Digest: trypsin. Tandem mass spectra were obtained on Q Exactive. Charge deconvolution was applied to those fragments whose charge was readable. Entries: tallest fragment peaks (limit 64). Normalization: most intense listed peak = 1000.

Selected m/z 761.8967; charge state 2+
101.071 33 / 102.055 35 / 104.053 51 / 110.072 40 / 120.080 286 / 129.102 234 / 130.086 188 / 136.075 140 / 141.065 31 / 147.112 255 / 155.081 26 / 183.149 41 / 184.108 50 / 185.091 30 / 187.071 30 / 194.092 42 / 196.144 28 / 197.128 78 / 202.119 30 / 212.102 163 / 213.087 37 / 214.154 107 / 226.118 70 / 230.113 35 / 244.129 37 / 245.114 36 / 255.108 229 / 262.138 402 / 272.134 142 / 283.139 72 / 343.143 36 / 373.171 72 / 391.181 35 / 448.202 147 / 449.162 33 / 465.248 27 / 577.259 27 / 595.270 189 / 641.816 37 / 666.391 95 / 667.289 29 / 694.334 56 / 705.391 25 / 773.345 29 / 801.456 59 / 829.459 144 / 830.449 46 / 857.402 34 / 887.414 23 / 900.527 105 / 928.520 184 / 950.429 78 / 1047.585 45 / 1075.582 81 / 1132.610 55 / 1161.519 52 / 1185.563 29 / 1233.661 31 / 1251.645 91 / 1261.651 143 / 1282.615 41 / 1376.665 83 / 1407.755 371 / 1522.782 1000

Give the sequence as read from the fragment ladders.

Since the precursor at m/z 761.8967 has charge 2+, its neutral mass is 1521.779 Da.

y series read C-terminus first; origin at water plus a proton (19.018):
y1 147.112: +128.094 = K
y2 262.138: +115.026 = D
y3 391.181: +129.043 = E
y4 448.202: +57.021 = G
y5 595.270: +147.068 = F
y6 694.334: +99.064 = V
y7 857.402: +163.068 = Y
y(n) 1251.645: +394.243 = unidentified residues
y(n) 1407.755: +156.110 = R
Subtracting the last y ion from MH+: 115.03 = D

b-ion series, N-terminus onward, starting at 1.007 (a proton):
b2 272.134: +271.127 = a mass that would fit D + R
b(n) 666.391: +394.257 = unidentified residues
b(n) 829.459: +163.068 = Y
b(n) 928.520: +99.061 = V
b(n) 1075.582: +147.062 = F
b(n) 1132.610: +57.028 = G
b(n) 1261.651: +129.041 = E
b(n) 1376.665: +115.014 = D
Whole peptide (MH+, less water) minus the last b ion: 128.11 = K

These steps get as far as DR<gap 394.257>YVFGEDK, leaving the gaps open.

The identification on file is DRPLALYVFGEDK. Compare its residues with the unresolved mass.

The gap of 394.257 is PLAL, calculated 394.258.
Its calculated mass is 1521.783 Da, and the precursor gives 1521.779.

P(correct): 0.99
Ion assignments: y1 +K 147.112, y2 +D 262.138, y3 +E 391.181, y4 +G 448.202, y5 +F 595.270, y6 +V 694.334, y7 +Y 857.402, y11 1251.645, y12 +R 1407.755, b2 +DR 272.134, b6 666.391, b7 +Y 829.459, b8 +V 928.520, b9 +F 1075.582, b10 +G 1132.610, b11 +E 1261.651, b12 +D 1376.665, y1-H2O 129.102, y1-NH3 130.086, y2-H2O 244.129, y2-NH3 245.114, y3-H2O 373.171, y5-H2O 577.259, b2-NH3 255.108, b4-NH3 465.248, a7 801.456, a8 900.527, a11 1233.661, p 1522.782, int. GE 187.071, int. FGED 449.162, imm. E 102.055, imm. F 120.080, imm. Y 136.075